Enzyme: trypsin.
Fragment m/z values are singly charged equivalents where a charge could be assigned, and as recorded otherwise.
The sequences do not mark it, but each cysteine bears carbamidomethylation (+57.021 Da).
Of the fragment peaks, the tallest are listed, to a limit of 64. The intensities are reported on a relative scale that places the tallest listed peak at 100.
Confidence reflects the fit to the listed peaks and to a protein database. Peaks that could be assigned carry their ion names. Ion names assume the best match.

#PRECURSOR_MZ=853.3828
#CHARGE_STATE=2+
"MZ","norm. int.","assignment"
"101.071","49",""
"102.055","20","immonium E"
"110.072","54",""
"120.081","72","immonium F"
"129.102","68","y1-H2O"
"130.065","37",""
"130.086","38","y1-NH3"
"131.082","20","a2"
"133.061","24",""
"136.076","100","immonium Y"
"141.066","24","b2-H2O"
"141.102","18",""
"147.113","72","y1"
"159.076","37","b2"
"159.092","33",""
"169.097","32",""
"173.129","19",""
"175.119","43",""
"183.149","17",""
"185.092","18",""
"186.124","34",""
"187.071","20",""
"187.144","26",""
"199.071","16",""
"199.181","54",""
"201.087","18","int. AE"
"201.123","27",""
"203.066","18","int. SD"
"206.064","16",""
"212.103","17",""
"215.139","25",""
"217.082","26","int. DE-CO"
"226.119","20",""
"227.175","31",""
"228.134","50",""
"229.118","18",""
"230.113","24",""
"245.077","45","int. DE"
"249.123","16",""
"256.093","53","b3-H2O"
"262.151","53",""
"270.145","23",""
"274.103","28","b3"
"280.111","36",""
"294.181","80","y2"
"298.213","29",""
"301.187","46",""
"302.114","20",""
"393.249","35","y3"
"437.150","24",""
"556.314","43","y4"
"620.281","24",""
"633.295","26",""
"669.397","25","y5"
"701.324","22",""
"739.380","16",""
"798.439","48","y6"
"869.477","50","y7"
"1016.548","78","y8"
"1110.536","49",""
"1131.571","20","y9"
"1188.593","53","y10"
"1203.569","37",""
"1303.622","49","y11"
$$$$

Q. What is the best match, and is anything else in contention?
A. {"ASDEDGDFAELYVFK": "confident"}

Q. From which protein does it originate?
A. Cellulose synthase (LOC104219343, A0A1U7VPJ1, Nicotiana sylvestris), residues 964 to 978; the same sequence is also encoded elsewhere (other genes: 2).

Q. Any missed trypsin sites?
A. Missed sites: 0.

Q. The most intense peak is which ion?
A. m/z 136.076 = immonium Y; the immonium ion of tyrosine.